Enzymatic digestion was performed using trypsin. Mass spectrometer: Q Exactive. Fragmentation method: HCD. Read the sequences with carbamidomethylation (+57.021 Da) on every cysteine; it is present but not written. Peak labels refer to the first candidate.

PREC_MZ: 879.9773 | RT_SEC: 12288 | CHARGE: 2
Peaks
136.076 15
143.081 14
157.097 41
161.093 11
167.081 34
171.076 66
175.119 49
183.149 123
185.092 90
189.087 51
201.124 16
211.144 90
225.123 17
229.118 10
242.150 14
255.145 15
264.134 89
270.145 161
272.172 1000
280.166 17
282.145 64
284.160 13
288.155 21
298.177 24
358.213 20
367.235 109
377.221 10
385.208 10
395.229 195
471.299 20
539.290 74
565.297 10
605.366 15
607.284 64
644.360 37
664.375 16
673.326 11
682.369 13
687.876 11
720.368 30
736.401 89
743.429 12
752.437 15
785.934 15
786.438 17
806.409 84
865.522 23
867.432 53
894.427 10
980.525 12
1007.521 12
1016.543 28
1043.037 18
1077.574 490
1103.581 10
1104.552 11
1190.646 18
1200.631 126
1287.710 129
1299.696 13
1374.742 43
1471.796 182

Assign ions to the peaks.
175.12: y1+ +R
272.17: y2+ +P
607.28: y5+ +GYD
720.37: y6+ +I
867.43: y7+ +F
980.53: y8+ +I
1077.57: y9+ +P
539.29: y9++
1287.71: y11+ +PI
644.36: y11++
1374.74: y12+ +S
687.88: y12++
1471.80: y13+ +P
736.40: y13++
785.93: y14++ +V
189.09: b2+ +ST
288.16: b3+ +V
385.21: b4+ +P
255.15: y2-NH3+
171.08: b2-H2O+
270.15: b3-H2O+
161.09: a2+
157.10: internal PS-CO
167.08: internal PS-H2O
183.15: internal PI-CO
185.09: internal PS
201.12: internal TV
211.14: internal PI
264.13: internal PSP-H2O
280.17: internal TVP-H2O
282.15: internal PSP
284.16: internal VPS
298.18: internal TVP
358.21: internal PIF
395.23: internal PSPI
471.30: internal IPIF
605.37: internal PSPIPI
136.08: imm Y
786.44: y14++ 13C

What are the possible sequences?
STVPSPIPIFIGYDPR (confidence 99%)

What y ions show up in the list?
y1, y2, y5, y6, y7, y8, y9, y11, y12, y13 and y14.